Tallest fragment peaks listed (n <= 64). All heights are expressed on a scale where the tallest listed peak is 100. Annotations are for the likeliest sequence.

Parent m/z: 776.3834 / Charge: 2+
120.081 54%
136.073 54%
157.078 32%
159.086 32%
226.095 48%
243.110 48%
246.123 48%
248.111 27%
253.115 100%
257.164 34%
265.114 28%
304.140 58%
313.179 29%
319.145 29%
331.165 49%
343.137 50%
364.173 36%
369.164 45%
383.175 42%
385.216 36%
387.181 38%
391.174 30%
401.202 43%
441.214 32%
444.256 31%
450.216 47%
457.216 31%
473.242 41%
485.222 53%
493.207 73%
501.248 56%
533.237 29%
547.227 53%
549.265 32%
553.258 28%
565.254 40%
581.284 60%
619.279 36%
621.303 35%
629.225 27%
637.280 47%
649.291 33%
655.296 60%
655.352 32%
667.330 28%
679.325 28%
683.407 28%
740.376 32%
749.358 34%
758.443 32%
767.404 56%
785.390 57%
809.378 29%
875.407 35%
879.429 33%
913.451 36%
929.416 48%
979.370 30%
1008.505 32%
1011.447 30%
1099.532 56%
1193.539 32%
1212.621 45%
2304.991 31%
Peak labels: imm(F) 120.081, a2 246.123, y2 253.115, b4 501.248, y6-H2O 621.303, b6-NH3 655.296, y7-H2O 749.358, b7-H2O 767.404, b7 785.390, b8 913.451, b10 1099.532, b11 1212.621
First choice: SWNLNGLQADLSSF
Estimated confidence: 90%
Modifications: none
Molecular formula: C69H102N18O23
Calculated monoisotopic mass: 1550.7365 Da
Mass error: +10.1 ppm
Taxon: Homo sapiens
Neutral mass: 1550.752 Da
Order not fixed by the main ion series: S1-L4, N5-L7, A9-D10, S13-F14

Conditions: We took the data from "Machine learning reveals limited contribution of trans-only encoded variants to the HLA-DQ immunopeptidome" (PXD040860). Species: Homo sapiens. Conditions of this sample: run type: fraction series; strain: IHW09023; material: HLA-homozygous B lymphoblastoid cells; medium: RPMI with 15% fetal bovine serum and sodium pyruvate; extract: HLA-DQ-bound peptides (SPVL3 antibody affinity eluate); fraction: RP-HPLC fraction 27. The peptides were not produced by a protease digestion step. Tandem mass spectra were obtained on TripleTOF 5600.